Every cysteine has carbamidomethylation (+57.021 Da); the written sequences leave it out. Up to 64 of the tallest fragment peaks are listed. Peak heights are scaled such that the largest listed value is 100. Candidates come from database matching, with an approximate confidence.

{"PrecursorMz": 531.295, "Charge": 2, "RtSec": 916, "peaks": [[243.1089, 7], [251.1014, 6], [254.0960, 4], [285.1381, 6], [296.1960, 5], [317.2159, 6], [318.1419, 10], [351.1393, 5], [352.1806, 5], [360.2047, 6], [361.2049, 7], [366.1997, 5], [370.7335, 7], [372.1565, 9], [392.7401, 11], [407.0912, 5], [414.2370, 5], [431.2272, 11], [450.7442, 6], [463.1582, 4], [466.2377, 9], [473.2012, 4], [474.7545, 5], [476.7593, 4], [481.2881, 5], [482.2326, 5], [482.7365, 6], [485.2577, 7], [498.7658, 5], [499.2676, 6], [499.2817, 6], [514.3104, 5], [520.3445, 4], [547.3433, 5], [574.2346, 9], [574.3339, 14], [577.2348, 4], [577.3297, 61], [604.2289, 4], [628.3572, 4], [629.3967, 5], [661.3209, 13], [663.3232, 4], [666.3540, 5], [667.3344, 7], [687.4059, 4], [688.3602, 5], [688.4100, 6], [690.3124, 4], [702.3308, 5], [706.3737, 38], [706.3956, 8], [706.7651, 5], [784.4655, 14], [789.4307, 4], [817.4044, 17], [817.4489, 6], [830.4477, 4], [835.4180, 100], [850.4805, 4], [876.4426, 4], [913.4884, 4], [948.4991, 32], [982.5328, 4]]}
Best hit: LLEEPYGLK - almost certain, 99%
PTMs: none; Protein's organism: Saccharomyces cerevisiae; Measured neutral mass: 1060.575 Da; Order taken from the database: P5-Y6, G7-K9
What each peak is:
y3	317.2159
internal PYG	318.1419
internal PYGL	431.2272
y8-NH3++	466.2377
y8++	474.7545
b4	485.2577
y5	577.3297
y6-H2O	688.3602
y6	706.3737
y7-H2O	817.4044
y7	835.4180
y8	948.4991

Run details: The sample was obtained from Saccharomyces cerevisiae. Vacuoles were isolated from wild-type and vps35 deletion Saccharomyces cerevisiae grown to stationary phase and analysed by label-free proteomics. The aim was to identify retromer cargoes that accumulate in vacuoles when the retromer subunit Vps35 is missing. The protein sample was treated with trypsin for digestion. Instrument for these spectra: timsTOF Pro.